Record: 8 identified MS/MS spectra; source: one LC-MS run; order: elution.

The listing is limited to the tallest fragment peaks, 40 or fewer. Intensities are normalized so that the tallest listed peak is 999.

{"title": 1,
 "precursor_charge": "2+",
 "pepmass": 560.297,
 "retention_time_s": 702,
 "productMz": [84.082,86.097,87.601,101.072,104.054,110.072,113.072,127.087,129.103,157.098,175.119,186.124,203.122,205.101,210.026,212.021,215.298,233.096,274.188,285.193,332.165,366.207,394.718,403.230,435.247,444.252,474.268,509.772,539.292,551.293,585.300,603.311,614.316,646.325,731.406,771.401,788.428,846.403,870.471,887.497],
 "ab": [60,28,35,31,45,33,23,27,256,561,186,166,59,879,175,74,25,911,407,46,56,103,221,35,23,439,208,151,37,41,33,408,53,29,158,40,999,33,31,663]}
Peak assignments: 175.119 y1 +R, 274.188 y2 +V, 403.230 y3 +E, 474.268 y4 +A, 603.311 y5 +E, 731.406 y6 +K, 366.207 y6++, 788.428 y7 +G, 394.718 y7++, 887.497 y8 +V, 444.252 y8++, 509.772 y9++ +M, 233.096 b2 +TM, 332.165 b3 +V, 646.325 b6 +GKE, 846.403 b8 +AE, 585.300 y5-H2O, 771.401 y7-NH3, 870.471 y8-NH3, 435.247 y8-H2O++, 205.101 a2, 551.293 precursor-H2O++, 129.103 internal VG-CO, 157.098 internal VG, 186.124 internal GK, 285.193 internal VGK, 84.082 imm(K-NH3), 104.054 imm(M)
Match: TMVGKEAEVR (firm)
Calculated monoisotopic mass: 1118.5754 Da | Source protein: Protease Do (degP, A0A0S4KWP4) | Location: 360-369

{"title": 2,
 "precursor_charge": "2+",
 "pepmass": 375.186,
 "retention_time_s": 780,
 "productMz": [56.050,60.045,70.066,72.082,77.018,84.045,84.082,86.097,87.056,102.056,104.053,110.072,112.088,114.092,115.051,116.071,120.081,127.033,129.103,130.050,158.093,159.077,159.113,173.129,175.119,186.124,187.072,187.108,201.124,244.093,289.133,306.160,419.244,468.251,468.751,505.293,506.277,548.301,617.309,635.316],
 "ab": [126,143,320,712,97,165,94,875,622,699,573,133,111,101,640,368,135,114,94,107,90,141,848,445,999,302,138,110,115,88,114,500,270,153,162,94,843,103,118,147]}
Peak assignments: 175.119 y1 +R, 306.160 y2 +M, 419.244 y3 +L, 506.277 y4 +S, 635.316 y5 +E, 115.051 b2 +GG, 244.093 b3 +E, 158.093 y1-NH3, 289.133 y2-NH3, 617.309 y5-H2O, 87.056 a2, 159.077 internal GE-CO, 173.129 internal SL-CO, 187.072 internal GE, 201.124 internal SL, 60.045 imm(S), 84.045 imm(E-H2O), 86.097 imm(L/I), 102.056 imm(E), 104.053 imm(M), 112.088 imm(R-NH3)
Match: GGESLMR (good)
Calculated monoisotopic mass: 748.3538 Da | Source protein: Gamma-glutamyl phosphate reductase (proA, A0A0S4KTQ8) | Location: 220-226

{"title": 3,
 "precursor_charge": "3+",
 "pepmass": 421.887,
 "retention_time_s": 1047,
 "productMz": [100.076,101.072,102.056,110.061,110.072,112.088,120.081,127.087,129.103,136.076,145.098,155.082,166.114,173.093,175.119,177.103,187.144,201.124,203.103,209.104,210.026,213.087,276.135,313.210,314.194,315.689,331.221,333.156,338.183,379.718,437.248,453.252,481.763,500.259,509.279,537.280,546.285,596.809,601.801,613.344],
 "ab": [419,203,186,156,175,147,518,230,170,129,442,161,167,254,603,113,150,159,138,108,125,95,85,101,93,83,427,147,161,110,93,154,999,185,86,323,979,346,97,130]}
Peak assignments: 175.119 y1 +R, 331.221 y2 +R, 166.114 y2++, 315.689 y5++ +IAD, 379.718 y6++ +Q, 453.252 y7++ +F, 481.763 y8++ +G, 546.285 y9++ +E, 596.809 y10++ +T, 173.093 b2 +AT, 313.210 y2-H2O, 314.194 y2-NH3, 500.259 y4-NH3, 613.344 y5-NH3, 537.280 y9-H2O++, 155.082 b2-H2O, 145.098 a2, 276.135 internal FQ, 333.156 internal GFQ, 101.072 imm(Q), 102.056 imm(E), 112.088 imm(R-NH3), 120.081 imm(F)
Match: ATEGFQIADRR (firm)
Calculated monoisotopic mass: 1262.6367 Da | Source protein: Proteasome subunit beta (prcB, A0A0S4KUX8) | Location: 78-88

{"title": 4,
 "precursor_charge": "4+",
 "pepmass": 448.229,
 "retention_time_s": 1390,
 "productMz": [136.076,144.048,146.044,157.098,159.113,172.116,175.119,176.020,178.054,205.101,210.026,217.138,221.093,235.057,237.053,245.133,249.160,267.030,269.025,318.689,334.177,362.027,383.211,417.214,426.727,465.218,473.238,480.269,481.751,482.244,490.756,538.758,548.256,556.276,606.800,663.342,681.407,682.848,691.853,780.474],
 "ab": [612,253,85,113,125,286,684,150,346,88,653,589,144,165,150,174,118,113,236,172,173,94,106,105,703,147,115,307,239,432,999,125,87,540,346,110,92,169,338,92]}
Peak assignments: 175.119 y1 +R, 383.211 y3 +AH, 480.269 y4 +P, 318.689 y5++ +R, 426.727 y7++ +SE, 490.756 y8++ +Q, 556.276 y9++ +M, 606.800 y10++ +T, 663.342 y11++ +L, 691.853 y12++ +G, 245.133 b2 +ML, 465.218 b4 +YG, 481.751 y8-H2O++, 482.244 y8-NH3++, 682.848 y12-H2O++, 217.138 a2, 221.093 internal YG, 334.177 internal LYG, 136.076 imm(Y)
Match: MLYGLTMQSERPAHR (firm)
Calculated monoisotopic mass: 1788.8763 Da | Source protein: aldehyde dehydrogenase (NAD(+)) (NITINOP_2690, A0A0S4KWV5) | Location: 133-147

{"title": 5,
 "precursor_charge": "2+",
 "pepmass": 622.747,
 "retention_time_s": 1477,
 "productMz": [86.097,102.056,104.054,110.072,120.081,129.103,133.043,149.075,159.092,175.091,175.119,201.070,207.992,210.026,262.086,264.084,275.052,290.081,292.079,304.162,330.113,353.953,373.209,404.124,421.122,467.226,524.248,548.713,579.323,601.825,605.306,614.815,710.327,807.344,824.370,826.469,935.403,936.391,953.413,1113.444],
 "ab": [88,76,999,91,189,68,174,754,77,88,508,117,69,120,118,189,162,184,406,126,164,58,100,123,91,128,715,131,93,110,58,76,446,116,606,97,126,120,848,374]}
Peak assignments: 175.119 y1 +R, 304.162 y2 +E, 467.226 y3 +Y, 524.248 y4 +G, 710.327 y5 +W, 824.370 y6 +N, 953.413 y7 +E, 1113.444 y8 +C[+57.0215], 292.079 b2 +MC[+57.0215], 421.122 b3 +E, 807.344 y6-NH3, 935.403 y7-H2O, 936.391 y7-NH3, 548.713 y8-NH3++, 264.084 a2, 262.086 internal C[+57.0215]E-CO, 290.081 internal C[+57.0215]E, 404.124 internal C[+57.0215]EN, 102.056 imm(E), 104.054 imm(M), 133.043 imm(C(cam)), 159.092 imm(W)
Match: MC[+57.0215]ENWGYER (firm)
Calculated monoisotopic mass: 1243.4750 Da | Source protein: Bacterioferritin (bfr, A0A0S4KQW1) | Location: 31-39

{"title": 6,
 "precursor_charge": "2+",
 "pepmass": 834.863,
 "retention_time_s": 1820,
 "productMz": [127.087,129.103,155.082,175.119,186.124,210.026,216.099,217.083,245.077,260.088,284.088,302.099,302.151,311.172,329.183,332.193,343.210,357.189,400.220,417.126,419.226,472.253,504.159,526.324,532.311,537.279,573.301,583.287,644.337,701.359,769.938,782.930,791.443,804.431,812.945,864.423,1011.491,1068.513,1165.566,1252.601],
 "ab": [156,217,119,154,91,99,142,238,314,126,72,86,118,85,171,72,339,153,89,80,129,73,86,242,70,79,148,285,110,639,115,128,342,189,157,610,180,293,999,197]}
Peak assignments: 175.119 y1 +R, 343.210 y3 +PA, 472.253 y4 +E, 573.301 y5 +T, 644.337 y6 +A, 701.359 y7 +G, 864.423 y8 +Y, 1011.491 y9 +F, 1068.513 y10 +G, 1165.566 y11 +P, 583.287 y11++, 1252.601 y12 +S, 245.077 b2 +DE, 302.099 b3 +G, 417.126 b4 +D, 504.159 b5 +S, 284.088 b3-H2O, 217.083 a2, 127.087 internal PG-CO, 155.082 internal PG, 260.088 internal GDS, 302.151 internal PGF
Match: DEGDSPGFYGATEPAR (firm)
Calculated monoisotopic mass: 1667.7063 Da | Source protein: Putative Vitamin B12 transporter BtuB (NITINOP_2550, A0A0S4L0I7) | Location: 380-395

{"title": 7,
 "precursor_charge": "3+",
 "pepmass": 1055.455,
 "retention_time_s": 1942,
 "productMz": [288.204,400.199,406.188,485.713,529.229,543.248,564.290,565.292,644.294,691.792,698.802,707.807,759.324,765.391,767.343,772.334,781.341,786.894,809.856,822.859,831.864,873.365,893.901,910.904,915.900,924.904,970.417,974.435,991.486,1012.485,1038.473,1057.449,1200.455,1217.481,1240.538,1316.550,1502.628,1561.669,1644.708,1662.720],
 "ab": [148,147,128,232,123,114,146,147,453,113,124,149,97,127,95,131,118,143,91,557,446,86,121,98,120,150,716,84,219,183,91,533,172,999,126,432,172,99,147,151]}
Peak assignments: 406.188 y3 +AC[+57.0215]R, 543.248 y4 +H, 644.294 y5 +T, 759.324 y6 +D, 873.365 y7 +N, 970.417 y8 +P, 485.713 y8++, 1057.449 y9 +S, 529.229 y9++, 1217.481 y10 +C[+57.0215], 1316.550 y11 +V, 1502.628 y12 +W, 400.199 b3 +VYH, 1240.538 b9, 707.807 b11++ +SS, 1561.669 b12 +F, 781.341 b12++, 1662.720 b13 +T, 831.864 b13++, 924.904 b14++ +W, 974.435 b15++ +V, 1200.455 y10-NH3, 698.802 b11-H2O++, 772.334 b12-H2O++, 1644.708 b13-H2O, 822.859 b13-H2O++, 915.900 b14-H2O++
Match: VYHDQYRYDSSFTWVC[+57.0215]SPNDTHAC[+57.0215]R (firm)
Calculated monoisotopic mass: 3163.3301 Da | Source protein: Nitrite oxidoreductase, alpha subunit (nxrA, A0A0S4KRS1) | Location: 52-76

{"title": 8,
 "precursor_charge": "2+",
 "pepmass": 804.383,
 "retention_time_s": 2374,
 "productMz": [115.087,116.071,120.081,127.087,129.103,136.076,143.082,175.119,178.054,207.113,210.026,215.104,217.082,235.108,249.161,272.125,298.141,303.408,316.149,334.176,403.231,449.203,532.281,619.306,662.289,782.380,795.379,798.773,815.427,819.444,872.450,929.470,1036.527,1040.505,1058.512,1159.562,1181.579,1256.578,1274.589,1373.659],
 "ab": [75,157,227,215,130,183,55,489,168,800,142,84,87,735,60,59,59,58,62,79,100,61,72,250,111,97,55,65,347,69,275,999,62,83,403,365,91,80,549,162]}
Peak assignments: 175.119 y1 +R, 403.231 y3 +LD, 619.306 y5 +SE, 815.427 y7 +PV, 872.450 y8 +G, 929.470 y9 +G, 1058.512 y10 +E, 1159.562 y11 +T, 1274.589 y12 +D, 1373.659 y13 +V, 235.108 b2 +SF, 334.176 b3 +V, 449.203 b4 +D, 1040.505 y10-H2O, 1256.578 y12-H2O, 207.113 a2, 795.379 precursor-H2O++, 215.104 internal VD, 217.082 internal DT, 298.141 internal VDT-H2O, 316.149 internal VDT, 120.081 imm(F)
Match: SFVDTEGGPVSELDR (firm)
Calculated monoisotopic mass: 1606.7475 Da | Source protein: CBS domain-containing protein (NITINOP_0591, A0A0S4KQX0) | Location: 158-172

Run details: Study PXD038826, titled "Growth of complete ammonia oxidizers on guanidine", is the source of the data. The sample is from Candidatus Nitrospira inopinata. Cells lysed in urea/thiourea, reduced with DTT, alkylated with iodoacetamide, trypsin digested, desalted on C18 ZipTips; nanoLC-MS on Q Exactive HF, Orbitrap MS 350-1550 m/z at 120,000 resolution. The peptides result from digestion with trypsin. These are HCD spectra acquired on Q Exactive HF.